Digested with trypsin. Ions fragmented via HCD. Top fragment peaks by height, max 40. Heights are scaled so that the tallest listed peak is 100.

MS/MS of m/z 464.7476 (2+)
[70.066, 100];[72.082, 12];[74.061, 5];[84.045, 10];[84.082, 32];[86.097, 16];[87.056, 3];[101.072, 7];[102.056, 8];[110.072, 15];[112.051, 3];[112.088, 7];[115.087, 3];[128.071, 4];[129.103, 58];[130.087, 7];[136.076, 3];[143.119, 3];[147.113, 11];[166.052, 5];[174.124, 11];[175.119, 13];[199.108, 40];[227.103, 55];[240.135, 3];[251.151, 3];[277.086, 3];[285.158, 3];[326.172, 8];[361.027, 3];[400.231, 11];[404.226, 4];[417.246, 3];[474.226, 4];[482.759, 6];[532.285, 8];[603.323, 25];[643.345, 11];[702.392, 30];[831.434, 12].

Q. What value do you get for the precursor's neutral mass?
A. The m/z less the proton mass (1.00728), all multiplied by 2, is 927.481 Da.

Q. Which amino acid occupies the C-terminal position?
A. R = arginine.

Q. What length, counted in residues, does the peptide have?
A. 8 residues.

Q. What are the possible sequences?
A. PEVAQQTR
ID confidence: 0.99

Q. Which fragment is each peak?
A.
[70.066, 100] immonium P;[72.082, 12] immonium V;[74.061, 5] immonium T;[84.045, 10] immonium E-18;[84.082, 32] none;[86.097, 16] none;[87.056, 3] none;[101.072, 7] immonium Q;[102.056, 8] immonium E;[110.072, 15] none;[112.051, 3] none;[112.088, 7] immonium R-17;[115.087, 3] none;[128.071, 4] none;[129.103, 58] none;[130.087, 7] none;[136.076, 3] none;[143.119, 3] none;[147.113, 11] none;[166.052, 5] none;[174.124, 11] none;[175.119, 13] y1;[199.108, 40] a2;[227.103, 55] b2;[240.135, 3] none;[251.151, 3] none;[277.086, 3] none;[285.158, 3] none;[326.172, 8] b3;[361.027, 3] none;[400.231, 11] none;[404.226, 4] y3;[417.246, 3] none;[474.226, 4] none;[482.759, 6] none;[532.285, 8] y4;[603.323, 25] y5;[643.345, 11] none;[702.392, 30] y6;[831.434, 12] y7.

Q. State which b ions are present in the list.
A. b2 and b3.

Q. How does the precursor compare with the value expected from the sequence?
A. The m/z should be 464.7460 in theory, so the error is +3.5 ppm.